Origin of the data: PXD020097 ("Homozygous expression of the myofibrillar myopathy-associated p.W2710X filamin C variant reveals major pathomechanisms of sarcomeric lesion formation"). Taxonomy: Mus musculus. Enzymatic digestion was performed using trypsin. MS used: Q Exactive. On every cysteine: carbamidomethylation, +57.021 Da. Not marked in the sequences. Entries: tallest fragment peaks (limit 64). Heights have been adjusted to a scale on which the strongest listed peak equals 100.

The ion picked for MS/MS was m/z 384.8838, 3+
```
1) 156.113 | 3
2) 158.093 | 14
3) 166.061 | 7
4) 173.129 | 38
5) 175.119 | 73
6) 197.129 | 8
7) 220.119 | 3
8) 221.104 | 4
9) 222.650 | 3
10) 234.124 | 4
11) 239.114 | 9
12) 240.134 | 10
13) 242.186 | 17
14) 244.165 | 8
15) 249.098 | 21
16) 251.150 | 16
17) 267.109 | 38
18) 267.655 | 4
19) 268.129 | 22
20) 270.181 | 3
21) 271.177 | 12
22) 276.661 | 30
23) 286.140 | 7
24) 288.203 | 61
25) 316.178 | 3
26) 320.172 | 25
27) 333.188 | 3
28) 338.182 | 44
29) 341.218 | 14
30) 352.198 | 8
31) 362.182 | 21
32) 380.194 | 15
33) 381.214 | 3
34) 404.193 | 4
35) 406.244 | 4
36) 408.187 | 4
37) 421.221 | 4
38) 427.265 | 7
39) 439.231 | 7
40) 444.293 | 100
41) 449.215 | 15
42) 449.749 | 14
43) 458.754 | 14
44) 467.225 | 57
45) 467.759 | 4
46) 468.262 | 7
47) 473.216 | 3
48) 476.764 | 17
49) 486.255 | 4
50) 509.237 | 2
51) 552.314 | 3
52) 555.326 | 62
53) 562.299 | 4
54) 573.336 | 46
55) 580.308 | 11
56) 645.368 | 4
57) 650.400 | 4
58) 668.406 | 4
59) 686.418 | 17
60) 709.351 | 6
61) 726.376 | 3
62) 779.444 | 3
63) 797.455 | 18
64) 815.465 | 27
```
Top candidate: SIHELEK[Formyl]IR (fairly confident, 90%)
Share of listed intensity explained: 82%
Taxon: Mus musculus
Measured neutral mass: 1151.630 Da
Residues whose order the peaks leave open: S1-I2
Marked peaks:
```
1) 156.113 | 3 = unknown
2) 158.093 | 14 = y1-NH3
3) 166.061 | 7 = unknown
4) 173.129 | 38 = a2
5) 175.119 | 73 = y1
6) 197.129 | 8 = unknown
7) 220.119 | 3 = unknown
8) 221.104 | 4 = unknown
9) 222.650 | 3 = y3++
10) 234.124 | 4 = unknown
11) 239.114 | 9 = internal-HE-CO
12) 240.134 | 10 = unknown
13) 242.186 | 17 = internal-K[Formyl]I-CO
14) 244.165 | 8 = unknown
15) 249.098 | 21 = internal-HE-H2O
16) 251.150 | 16 = internal-IH
17) 267.109 | 38 = internal-HE
18) 267.655 | 4 = unknown
19) 268.129 | 22 = internal-EK[Formyl]-H2O
20) 270.181 | 3 = internal-K[Formyl]I
21) 271.177 | 12 = y2-NH3
22) 276.661 | 30 = unknown
23) 286.140 | 7 = internal-EK[Formyl]
24) 288.203 | 61 = y2
25) 316.178 | 3 = unknown
26) 320.172 | 25 = b3-H2O
27) 333.188 | 3 = unknown
28) 338.182 | 44 = b3
29) 341.218 | 14 = unknown
30) 352.198 | 8 = unknown
31) 362.182 | 21 = internal-IHE-H2O
32) 380.194 | 15 = internal-IHE
33) 381.214 | 3 = unknown
34) 404.193 | 4 = unknown
35) 406.244 | 4 = unknown
36) 408.187 | 4 = unknown
37) 421.221 | 4 = unknown
38) 427.265 | 7 = y3-NH3
39) 439.231 | 7 = a4
40) 444.293 | 100 = y3
41) 449.215 | 15 = b4-H2O
42) 449.749 | 14 = unknown
43) 458.754 | 14 = unknown
44) 467.225 | 57 = b4
45) 467.759 | 4 = y7-H2O++
46) 468.262 | 7 = unknown
47) 473.216 | 3 = unknown
48) 476.764 | 17 = y7++
49) 486.255 | 4 = unknown
50) 509.237 | 2 = internal-HELE
51) 552.314 | 3 = a5
52) 555.326 | 62 = y4-H2O
53) 562.299 | 4 = b5-H2O
54) 573.336 | 46 = y4
55) 580.308 | 11 = b5
56) 645.368 | 4 = unknown
57) 650.400 | 4 = unknown
58) 668.406 | 4 = y5-H2O
59) 686.418 | 17 = y5
60) 709.351 | 6 = b6
61) 726.376 | 3 = unknown
62) 779.444 | 3 = unknown
63) 797.455 | 18 = y6-H2O
64) 815.465 | 27 = y6
```